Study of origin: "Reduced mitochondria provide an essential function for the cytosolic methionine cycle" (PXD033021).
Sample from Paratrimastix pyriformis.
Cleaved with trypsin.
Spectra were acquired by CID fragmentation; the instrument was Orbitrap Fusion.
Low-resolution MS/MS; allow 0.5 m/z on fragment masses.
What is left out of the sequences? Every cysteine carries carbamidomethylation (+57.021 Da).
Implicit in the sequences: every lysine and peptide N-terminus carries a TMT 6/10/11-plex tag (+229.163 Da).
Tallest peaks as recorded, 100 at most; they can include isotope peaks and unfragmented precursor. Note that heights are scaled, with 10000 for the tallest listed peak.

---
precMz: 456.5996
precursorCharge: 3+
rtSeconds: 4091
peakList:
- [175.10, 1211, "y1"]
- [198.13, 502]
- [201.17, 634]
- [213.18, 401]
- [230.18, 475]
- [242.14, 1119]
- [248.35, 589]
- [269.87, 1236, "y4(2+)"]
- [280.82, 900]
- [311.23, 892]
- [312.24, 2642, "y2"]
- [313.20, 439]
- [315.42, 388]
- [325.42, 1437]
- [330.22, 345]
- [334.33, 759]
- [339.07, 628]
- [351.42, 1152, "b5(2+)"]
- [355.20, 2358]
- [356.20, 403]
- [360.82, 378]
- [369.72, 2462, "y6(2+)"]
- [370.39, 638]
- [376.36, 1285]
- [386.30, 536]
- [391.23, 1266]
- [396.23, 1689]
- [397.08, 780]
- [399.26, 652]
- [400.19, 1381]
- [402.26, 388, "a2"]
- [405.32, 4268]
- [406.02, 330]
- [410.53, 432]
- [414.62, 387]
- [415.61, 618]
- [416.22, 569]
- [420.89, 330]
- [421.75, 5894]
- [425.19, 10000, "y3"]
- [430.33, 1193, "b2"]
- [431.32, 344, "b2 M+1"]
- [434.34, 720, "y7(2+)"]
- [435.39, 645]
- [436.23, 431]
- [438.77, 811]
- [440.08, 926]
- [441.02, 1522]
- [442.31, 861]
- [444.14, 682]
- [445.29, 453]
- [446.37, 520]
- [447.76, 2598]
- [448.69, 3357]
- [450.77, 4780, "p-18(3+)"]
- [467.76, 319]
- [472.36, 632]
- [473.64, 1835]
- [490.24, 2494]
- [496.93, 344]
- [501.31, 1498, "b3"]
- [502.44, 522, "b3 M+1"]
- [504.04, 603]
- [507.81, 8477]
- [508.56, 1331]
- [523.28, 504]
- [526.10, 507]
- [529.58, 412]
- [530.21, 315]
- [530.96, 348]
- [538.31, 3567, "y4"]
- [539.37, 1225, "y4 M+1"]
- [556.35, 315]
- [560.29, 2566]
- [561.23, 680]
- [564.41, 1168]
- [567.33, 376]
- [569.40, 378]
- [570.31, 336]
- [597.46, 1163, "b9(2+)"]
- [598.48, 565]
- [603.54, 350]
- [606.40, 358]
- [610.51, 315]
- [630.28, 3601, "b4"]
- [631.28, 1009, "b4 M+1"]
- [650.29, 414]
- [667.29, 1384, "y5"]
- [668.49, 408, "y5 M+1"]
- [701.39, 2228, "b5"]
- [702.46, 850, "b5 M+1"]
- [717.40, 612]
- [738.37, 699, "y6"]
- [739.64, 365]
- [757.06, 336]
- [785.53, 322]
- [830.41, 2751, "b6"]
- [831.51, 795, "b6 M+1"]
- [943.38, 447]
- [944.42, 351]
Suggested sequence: TVAEAELLHR
How sure: very strong, 99%
Close rivals: nothing close
Modified residues: only the fixed ones
Chemical formula: C57[13C]4H103N16[15N]O18
Calculated mass: 1366.7772 Da
Error: -0.1 ppm
Explained intensity: 39%
Backbone bonds with an ion: 8 of 9
Taxon: Paratrimastix pyriformis
Precursor neutral mass: 1366.777 Da
Residues whose order the peaks leave open: T1-V2